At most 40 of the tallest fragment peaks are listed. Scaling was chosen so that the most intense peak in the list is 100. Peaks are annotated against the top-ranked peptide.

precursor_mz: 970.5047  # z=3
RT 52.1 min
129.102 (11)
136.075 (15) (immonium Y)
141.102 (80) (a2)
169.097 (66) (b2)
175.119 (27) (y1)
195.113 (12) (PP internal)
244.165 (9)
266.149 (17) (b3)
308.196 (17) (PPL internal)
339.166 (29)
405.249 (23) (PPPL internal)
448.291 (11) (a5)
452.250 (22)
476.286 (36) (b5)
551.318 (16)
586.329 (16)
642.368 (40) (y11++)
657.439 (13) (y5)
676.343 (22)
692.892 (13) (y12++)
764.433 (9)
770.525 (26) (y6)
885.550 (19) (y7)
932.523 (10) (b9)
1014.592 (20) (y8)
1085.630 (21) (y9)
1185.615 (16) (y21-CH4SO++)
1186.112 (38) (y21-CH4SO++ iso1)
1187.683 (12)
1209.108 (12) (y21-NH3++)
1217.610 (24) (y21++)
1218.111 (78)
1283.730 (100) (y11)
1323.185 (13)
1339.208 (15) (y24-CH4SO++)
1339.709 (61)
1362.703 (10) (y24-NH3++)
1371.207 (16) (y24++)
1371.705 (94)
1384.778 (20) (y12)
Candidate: APPPLPPVYSM[Oxidation]ETETPTAEDIQLLKR (probable, 90%)
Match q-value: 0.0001 | Measured neutral mass: 2908.492 Da

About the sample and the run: Source species: Homo sapiens. Peptides were produced with trypsin as the protease. MS2 spectra: HCD, acquired on Q Exactive.